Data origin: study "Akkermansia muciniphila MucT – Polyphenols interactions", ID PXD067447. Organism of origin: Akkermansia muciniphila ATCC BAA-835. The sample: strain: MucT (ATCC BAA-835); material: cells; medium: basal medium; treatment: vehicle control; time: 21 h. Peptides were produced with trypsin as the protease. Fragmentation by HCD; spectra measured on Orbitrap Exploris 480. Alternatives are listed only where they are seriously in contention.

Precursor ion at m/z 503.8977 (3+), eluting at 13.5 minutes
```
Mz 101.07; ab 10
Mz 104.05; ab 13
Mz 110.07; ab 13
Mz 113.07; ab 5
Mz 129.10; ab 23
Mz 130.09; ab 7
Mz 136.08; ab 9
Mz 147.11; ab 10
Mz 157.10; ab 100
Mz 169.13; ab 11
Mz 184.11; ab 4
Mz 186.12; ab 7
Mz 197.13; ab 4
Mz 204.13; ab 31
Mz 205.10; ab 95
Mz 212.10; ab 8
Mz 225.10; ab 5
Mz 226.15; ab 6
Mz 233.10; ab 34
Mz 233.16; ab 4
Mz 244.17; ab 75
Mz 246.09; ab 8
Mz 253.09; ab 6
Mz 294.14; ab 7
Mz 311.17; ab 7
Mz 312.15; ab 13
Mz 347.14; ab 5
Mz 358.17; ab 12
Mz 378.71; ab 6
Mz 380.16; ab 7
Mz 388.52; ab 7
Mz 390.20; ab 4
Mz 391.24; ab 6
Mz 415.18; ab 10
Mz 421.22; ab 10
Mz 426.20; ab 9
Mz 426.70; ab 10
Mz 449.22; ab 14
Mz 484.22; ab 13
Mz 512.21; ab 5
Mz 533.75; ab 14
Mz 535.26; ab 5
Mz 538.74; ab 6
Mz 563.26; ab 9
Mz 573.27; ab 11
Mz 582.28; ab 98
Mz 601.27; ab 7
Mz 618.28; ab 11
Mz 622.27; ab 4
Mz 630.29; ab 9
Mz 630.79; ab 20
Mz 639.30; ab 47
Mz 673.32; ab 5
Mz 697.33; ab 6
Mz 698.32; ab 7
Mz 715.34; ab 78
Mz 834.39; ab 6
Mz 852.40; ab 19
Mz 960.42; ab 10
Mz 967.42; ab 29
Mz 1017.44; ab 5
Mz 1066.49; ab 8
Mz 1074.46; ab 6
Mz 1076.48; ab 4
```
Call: TNCVDIGWAYDPR
Confidence: tentative
Assignments:
136.08 → imm. Y
639.30 → y11-17^2
960.42 → b9